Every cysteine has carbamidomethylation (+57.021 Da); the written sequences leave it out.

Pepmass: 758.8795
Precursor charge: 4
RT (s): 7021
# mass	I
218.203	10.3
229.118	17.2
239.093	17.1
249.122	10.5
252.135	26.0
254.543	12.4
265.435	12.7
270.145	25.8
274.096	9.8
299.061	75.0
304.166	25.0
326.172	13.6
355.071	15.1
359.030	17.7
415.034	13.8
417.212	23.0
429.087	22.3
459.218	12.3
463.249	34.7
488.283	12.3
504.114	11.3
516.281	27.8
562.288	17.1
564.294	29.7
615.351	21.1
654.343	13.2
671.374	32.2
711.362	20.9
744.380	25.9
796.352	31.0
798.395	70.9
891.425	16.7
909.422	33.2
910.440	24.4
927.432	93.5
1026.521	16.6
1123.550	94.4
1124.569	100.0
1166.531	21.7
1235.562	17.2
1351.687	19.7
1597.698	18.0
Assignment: VGFVDYDIWAPATFVVEPVESFTSQTK
Estimated confidence: 90%
Could also be: none in contention
Modifications: none; Chemical formula: C143H206N30O43; Calculated monoisotopic mass: 3031.4855 Da; Bond coverage: 12 of 26; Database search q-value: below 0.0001; Taxon: Sordaria macrospora; Observed mass: 3031.489 Da
Matched peaks: {"y4": 463.249, "y5": 564.294, "y6": 711.362, "y7": 798.395, "y8": 927.432, "y9": 1026.521, "y10": 1123.550, "y10^2": 562.288, "y12": 1351.687, "b3": 304.166, "b7": 796.352, "b8": 909.422, "b10": 1166.531, "y11-NH3": 1235.562, "b8-H2O": 891.425, "int. DI": 229.118, "int. TF": 249.122, "int. PAT-H2O": 252.135, "int. PAT": 270.145, "int. VEP": 326.172, "int. PATF": 417.212, "int. PATFV": 516.281, "int. PATFVV": 615.351}

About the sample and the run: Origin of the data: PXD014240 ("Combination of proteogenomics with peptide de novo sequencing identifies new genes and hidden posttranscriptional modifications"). Organism(s): Sordaria macrospora. Sample conditions: strain: R19027 (wild type); genotype: wild type; genome: PRJNA391581; material: mycelium; time: 7 days; medium: BMM liquid medium; method: trypsin digestion, pH 8. Protease for the digest: trypsin.